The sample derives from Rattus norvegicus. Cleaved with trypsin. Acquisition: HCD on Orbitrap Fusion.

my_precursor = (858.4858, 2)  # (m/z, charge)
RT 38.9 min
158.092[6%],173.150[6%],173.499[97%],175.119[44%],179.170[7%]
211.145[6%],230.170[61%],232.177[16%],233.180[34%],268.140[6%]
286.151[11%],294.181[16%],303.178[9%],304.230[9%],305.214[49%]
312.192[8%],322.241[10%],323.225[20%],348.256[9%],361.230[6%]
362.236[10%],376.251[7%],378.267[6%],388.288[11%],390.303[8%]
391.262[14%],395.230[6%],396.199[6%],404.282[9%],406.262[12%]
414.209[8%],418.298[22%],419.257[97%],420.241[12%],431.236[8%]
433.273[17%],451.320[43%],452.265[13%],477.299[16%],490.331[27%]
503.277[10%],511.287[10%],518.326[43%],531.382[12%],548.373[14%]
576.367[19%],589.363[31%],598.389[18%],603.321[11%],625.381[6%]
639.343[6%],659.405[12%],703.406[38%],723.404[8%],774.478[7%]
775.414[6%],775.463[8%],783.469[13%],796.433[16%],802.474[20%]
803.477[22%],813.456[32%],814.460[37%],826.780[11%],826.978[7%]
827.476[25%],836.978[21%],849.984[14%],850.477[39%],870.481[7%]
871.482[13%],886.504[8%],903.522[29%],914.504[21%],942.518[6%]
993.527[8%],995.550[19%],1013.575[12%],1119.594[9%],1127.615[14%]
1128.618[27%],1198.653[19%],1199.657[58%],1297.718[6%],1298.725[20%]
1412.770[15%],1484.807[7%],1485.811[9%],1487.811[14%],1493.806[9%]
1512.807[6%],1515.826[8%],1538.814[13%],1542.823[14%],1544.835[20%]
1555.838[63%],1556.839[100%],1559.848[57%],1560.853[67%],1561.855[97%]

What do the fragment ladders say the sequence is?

Converting the precursor at m/z 858.4858 (2+) to neutral mass gives 1714.957 Da.

Starting from water plus a proton (19.018), the y series reads from the C-terminus:
y1 175.119: +156.101 = R
y2 303.178: +128.059 = Q
y3 431.236: +128.058 = Q
y5 603.321: +172.085 = a gap that fits A + T (order open)
y7 813.456: +210.135 = a gap that fits L/I + P (order open)
y8 914.504: +101.048 = T
y9 1013.575: +99.071 = V
y10 1127.615: +114.040 = N
y11 1198.653: +71.038 = A
y12 1297.718: +99.065 = V
From the last y ion up to MH+: 418.25 = N with the terminal +304.21

Beginning at a proton (1.007), read the b ions from the N-terminus:
b1 419.257: +418.250 = N with the terminal +304.21
b2 518.326: +99.069 = V
b3 589.363: +71.037 = A
b4 703.406: +114.043 = N
b5 802.474: +99.068 = V
b6 903.522: +101.048 = T

So far the sequence reads [+304.2071]-NVANVT{210.135}{172.085}QQR, with masses in place of the unread parts.

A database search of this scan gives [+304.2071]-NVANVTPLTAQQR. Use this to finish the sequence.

210.135 Da is PL, whose residues add up to 210.137.
172.085 Da is TA, whose residues add up to 172.085.
Total: 1714.965 Da calculated, 1714.957 Da from the precursor.

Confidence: 99%
Labelled peaks: 158.092 -> y1-17 | 175.119 -> y1 | 286.151 -> y2-17 | 294.181 -> internal TPL-18 | 303.178 -> y2 | 305.214 -> intact tag | 312.192 -> internal TPL | 391.262 -> a1 | 414.209 -> y3-17 | 419.257 -> b1 | 431.236 -> y3 | 490.331 -> a2 | 511.287 -> internal PLTAQ | 518.326 -> b2 | 589.363 -> b3 | 603.321 -> y5 | 639.343 -> internal PLTAQQ | 703.406 -> b4 | 774.478 -> a5 | 796.433 -> y7-17 | 802.474 -> b5 | 813.456 -> y7 | 849.984 -> prec-17(2+) | 886.504 -> b6-17 | 903.522 -> b6 | 914.504 -> y8 | 1013.575 -> y9 | 1127.615 -> y10 | 1198.653 -> y11 | 1297.718 -> y12